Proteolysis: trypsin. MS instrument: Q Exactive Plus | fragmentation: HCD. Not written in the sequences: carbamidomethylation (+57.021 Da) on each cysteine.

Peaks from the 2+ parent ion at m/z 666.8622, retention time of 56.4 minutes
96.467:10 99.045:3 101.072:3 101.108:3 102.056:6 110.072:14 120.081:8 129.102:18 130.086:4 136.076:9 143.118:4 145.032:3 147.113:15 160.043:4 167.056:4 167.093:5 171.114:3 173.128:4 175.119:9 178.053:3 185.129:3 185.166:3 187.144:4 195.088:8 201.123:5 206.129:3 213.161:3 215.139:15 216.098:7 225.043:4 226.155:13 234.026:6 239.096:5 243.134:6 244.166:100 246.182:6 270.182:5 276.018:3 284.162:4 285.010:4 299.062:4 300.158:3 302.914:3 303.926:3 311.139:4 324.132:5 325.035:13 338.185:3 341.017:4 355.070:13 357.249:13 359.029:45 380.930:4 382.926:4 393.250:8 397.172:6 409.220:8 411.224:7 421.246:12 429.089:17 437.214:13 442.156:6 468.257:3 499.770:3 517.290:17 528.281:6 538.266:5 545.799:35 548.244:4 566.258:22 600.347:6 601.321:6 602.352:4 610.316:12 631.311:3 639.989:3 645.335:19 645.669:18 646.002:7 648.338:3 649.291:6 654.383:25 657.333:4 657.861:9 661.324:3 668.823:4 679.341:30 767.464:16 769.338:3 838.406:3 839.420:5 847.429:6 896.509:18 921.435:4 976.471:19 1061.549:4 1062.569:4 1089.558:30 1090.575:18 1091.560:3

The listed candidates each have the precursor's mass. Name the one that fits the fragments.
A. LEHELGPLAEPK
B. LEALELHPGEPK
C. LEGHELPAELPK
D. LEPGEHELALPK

Option C.

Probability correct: 0.99
Annotated peaks: y1 at 147.113 | y2 at 244.166 | y3 at 357.249 | y6 at 654.383 | y7 at 767.464 | y8 at 896.509 | y9 2+ at 517.290 | y10 2+ at 545.799 | y11 2+ at 610.316 | b2 at 243.134 | b3 at 300.158 | b4 at 437.214 | b5 at 566.258 | b6 at 679.341 | b8 at 847.429 | b9 at 976.471 | b10 at 1089.558 | y1-H2O at 129.102 | y1-NH3 at 130.086 | y2-H2O at 226.155 | y11-H2O 2+ at 601.321 | b5-H2O at 548.244 | b6-H2O at 661.324 | a2 at 215.139 | a4 at 409.220 | a5 at 538.266 | p-H2O 2+ at 657.861 | internal GH-CO at 167.093 | internal GH at 195.088 | internal EGH at 324.132 | internal ELPA at 411.224 | imm(K) at 101.108 | imm(E) at 102.056 | imm(H) at 110.072